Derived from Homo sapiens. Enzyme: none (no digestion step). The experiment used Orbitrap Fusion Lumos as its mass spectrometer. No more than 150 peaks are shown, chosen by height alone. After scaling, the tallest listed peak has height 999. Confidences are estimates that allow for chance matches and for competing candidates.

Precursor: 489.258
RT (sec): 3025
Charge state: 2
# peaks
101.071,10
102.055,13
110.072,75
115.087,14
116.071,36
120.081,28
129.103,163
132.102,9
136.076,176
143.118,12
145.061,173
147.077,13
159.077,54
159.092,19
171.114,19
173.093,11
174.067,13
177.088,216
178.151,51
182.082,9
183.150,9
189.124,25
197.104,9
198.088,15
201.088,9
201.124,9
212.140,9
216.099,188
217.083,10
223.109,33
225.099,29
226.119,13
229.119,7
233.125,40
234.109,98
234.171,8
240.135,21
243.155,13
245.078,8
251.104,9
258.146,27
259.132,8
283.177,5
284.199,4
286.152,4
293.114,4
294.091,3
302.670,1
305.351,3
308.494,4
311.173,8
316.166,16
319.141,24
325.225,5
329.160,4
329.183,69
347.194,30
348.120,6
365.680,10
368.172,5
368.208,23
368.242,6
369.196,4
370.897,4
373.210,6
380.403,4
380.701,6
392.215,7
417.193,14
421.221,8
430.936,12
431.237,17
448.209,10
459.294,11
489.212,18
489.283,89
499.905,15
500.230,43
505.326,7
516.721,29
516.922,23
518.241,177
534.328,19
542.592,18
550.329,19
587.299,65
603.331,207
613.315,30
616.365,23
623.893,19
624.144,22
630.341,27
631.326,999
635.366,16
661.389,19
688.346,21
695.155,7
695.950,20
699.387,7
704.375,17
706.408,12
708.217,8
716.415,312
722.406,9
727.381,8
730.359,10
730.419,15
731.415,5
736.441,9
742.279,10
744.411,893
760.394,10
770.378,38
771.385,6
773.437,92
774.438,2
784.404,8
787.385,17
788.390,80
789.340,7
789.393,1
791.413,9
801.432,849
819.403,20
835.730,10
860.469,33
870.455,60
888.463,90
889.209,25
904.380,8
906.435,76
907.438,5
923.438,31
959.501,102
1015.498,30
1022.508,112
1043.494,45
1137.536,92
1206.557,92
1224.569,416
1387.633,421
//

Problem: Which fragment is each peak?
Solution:
* 177.09 = y2 +SA
* 234.11 = y3 +G
* 347.19 = y4 +L
* 286.15 = b2 +RE
* 417.19 = b3 +M
* 518.24 = b4 +T
* 631.33 = b5 +I
* 316.17 = b5^2+
* 744.41 = b6 +L
* 801.43 = b7 +G
* 888.46 = b8 +S
* 159.08 = y2-H2O
* 216.10 = y3-H2O
* 329.18 = y4-H2O
* 500.23 = b4-H2O
* 613.32 = b5-H2O
* 727.38 = b6-NH3
* 784.40 = b7-NH3
* 392.22 = b7-H2O^2+
* 870.46 = b8-H2O
* 603.33 = a5
* 716.42 = a6
* 773.44 = a7
* 860.47 = a8
* 143.12 = int(LG-CO)
* 145.06 = int(GS)
* 171.11 = int(LG)
* 240.14 = int(LGS-H2O)
* 258.15 = int(LGS)
* 284.20 = int(ILG)
* 102.06 = E immonium
* 774.44 = a7 iso1

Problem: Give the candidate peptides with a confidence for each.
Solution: REMTILGSA (99%)

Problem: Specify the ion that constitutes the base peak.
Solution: At m/z 631.326 the ion is b5, which denotes the first 5 residues (REMTI), charge 1+.